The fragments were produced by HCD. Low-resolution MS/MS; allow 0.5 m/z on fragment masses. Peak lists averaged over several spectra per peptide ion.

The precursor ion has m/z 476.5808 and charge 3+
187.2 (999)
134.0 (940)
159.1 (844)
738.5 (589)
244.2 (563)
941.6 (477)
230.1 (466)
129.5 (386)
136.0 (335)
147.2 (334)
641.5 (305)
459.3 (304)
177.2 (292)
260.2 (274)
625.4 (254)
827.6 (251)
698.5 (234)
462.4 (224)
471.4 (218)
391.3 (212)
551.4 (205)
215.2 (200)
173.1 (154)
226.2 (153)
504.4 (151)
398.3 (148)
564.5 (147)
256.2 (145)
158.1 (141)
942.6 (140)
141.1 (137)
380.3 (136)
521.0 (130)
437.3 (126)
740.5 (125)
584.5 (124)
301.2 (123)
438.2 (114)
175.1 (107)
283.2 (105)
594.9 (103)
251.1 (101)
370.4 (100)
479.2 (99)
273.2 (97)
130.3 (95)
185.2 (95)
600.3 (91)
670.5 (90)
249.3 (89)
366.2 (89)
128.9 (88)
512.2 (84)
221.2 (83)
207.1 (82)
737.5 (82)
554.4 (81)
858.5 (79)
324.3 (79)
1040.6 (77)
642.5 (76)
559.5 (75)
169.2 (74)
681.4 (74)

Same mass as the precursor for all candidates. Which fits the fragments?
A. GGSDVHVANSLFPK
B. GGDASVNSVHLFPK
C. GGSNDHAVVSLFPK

Option B. Matching b and y ions: 7 for A, 16 for B and 7 for C.

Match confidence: 0.99
Matched peaks:
147.2 → y1
244.2 → y2
391.3 → y3
504.4 → y4
641.5 → y5
740.5 → y6
827.6 → y7
941.6 → y8
471.4 → y8++
1040.6 → y9
521.0 → y9++
564.5 → y10++
230.1 → b3
301.2 → b4
226.2 → y2-H2O
283.2 → b4-H2O
273.2 → a4
642.5 → y5 13C
942.6 → y8 13C